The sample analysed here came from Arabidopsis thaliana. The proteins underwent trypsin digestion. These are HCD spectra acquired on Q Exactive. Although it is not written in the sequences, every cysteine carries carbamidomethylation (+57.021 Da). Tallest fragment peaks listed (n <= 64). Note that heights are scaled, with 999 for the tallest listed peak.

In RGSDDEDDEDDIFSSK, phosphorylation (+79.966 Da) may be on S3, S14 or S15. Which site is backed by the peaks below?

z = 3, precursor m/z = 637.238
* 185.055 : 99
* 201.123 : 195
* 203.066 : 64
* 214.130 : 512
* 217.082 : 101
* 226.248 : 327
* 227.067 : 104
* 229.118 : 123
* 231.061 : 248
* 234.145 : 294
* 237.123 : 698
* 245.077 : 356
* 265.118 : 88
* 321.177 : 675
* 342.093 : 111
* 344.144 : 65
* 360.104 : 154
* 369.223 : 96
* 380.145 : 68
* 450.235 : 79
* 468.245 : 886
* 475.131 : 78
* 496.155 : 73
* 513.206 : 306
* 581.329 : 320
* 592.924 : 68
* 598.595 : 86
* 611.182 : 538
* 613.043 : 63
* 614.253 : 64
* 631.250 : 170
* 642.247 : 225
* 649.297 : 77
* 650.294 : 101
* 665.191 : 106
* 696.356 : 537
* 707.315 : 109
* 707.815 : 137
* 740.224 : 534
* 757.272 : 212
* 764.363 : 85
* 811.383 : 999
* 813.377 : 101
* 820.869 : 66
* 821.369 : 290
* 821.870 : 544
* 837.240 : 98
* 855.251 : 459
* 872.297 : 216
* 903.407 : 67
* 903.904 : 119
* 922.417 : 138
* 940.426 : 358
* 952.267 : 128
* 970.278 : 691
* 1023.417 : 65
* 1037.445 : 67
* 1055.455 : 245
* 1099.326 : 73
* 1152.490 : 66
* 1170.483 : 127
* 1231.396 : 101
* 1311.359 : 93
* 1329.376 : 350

S3, not S14, is consistent with y4 at 468.245, y7 at 811.383 and b8 at 970.278. The evidence from y4 at 468.245, y7 at 811.383 and b8 at 970.278 fits S3 and not S15. Site = S3; peptide = RGS[+79.9663]DDEDDEDDIFSSK.

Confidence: high, 99%
Annotated peaks:
  201.123 int DI-CO
  203.066 int DD-CO
  214.130 b2
  217.082 int DE-CO
  227.067 int DE-H2O
  229.118 int DI
  231.061 int DD
  234.145 y2
  245.077 int DE
  321.177 y3
  342.093 int DDE-H2O
  344.144 int DDI
  360.104 int DDE
  450.235 y4-H2O
  468.245 y4
  475.131 int DDED
  496.155 b4
  513.206 b5-H3PO4
  581.329 y5
  611.182 b5
  642.247 b6-H3PO4
  665.191 b11^2
  696.356 y6
  740.224 b6
  757.272 b7-H3PO4
  811.383 y7
  837.240 b7-H2O
  855.251 b7
  872.297 b8-H3PO4
  922.417 y8-H2O
  940.426 y8
  952.267 b8-H2O
  970.278 b8
  1037.445 y9-H2O
  1055.455 y9
  1099.326 b9
  1170.483 y10
  1231.396 b11-H3PO4
  1311.359 b11-H2O
  1329.376 b11